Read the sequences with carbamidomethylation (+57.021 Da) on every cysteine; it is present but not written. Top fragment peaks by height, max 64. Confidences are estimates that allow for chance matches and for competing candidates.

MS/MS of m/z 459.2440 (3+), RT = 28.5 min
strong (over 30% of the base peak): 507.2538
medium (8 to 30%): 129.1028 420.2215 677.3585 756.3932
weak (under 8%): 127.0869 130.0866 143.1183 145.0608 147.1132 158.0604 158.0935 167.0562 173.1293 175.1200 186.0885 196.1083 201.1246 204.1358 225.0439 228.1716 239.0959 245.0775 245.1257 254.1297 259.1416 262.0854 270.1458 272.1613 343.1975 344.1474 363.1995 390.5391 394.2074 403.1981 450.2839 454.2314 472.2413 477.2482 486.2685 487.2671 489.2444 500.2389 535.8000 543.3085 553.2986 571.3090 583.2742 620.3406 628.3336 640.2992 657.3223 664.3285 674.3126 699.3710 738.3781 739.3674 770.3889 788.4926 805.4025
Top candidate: VKDEVQGISGSTR
P(correct): 98%
PTMs: none | Bonds covered: 10 of 12
Matched peaks:
mz,ion
145.0608,internal SG
158.0935,y1-NH3
173.1293,internal IS-CO
175.1200,y1
186.0885,internal QG
201.1246,internal IS
228.1716,b2
245.0775,internal DE
245.1257,y5-H2O^2
254.1297,y5^2
259.1416,y2-NH3
343.1975,b3
344.1474,internal DEV
363.1995,y3
394.2074,y8-H2O^2
403.1981,y4-NH3
420.2215,y4
454.2314,b4-H2O
472.2413,b4
489.2444,y5-H2O
507.2538,y5
553.2986,b5-H2O
571.3090,b5
620.3406,y6
677.3585,y7
699.3710,b6
738.3781,b7-H2O
739.3674,b7-NH3
756.3932,b7

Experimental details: Proteolysis was carried out with trypsin. The mass spectrometer used was Q Exactive, with HCD as the fragmentation method.